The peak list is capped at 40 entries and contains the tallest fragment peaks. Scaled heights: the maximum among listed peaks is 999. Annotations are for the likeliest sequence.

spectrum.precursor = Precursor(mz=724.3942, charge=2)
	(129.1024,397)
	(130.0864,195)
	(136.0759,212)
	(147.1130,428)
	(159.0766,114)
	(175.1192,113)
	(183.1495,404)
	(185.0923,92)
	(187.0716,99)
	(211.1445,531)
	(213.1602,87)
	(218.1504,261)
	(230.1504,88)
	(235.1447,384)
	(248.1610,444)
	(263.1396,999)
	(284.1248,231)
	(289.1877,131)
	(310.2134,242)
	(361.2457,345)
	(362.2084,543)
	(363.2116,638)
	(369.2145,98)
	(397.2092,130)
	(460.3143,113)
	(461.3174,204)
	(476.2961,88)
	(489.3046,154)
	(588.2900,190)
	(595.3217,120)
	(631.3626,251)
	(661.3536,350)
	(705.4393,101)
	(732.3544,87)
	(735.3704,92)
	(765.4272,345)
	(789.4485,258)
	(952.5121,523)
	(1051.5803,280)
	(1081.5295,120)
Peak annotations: 147.1130 (y1 +K), 218.1504 (y2 +A), 289.1877 (y3 +A), 489.3046 (y5 +SL), 661.3536 (y7 +GD), 789.4485 (y8 +K), 952.5121 (y9 +Y), 1051.5803 (y10 +V), 631.3626 (y12++ +PL), 187.0716 (b2 +GE), 284.1248 (b3 +P), 397.2092 (b4 +L), 129.1024 (y1-H2O), 130.0864 (y1-NH3), 159.0766 (a2), 369.2145 (a4), 310.2134 (internal PLV), 136.0759 (Y immonium)
Call: GEPLVYKGDSLAAK 99%
Formula: C65H106N16O21 | Calculated monoisotopic mass: 1446.7718 Da | Mass error: +1.4 ppm | Backbone bonds with an ion: 10 of 13 | Protein: Septum site-determining protein MinD (minD, D5RC51) | Residues: 216-229 | Taxon: Fusobacterium nucleatum | Neutral mass: 1446.774 Da | Order not shown by the fragments: G1-E2, G8-D9, S10-L11

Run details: Taxonomy: Fusobacterium nucleatum subsp. nucleatum ATCC 23726. Experimental condition: strain: ATCC 23726; material: cells; genome: NZ_CP028109.1. Digested with trypsin. Recorded with HCD fragmentation (instrument: Orbitrap Fusion).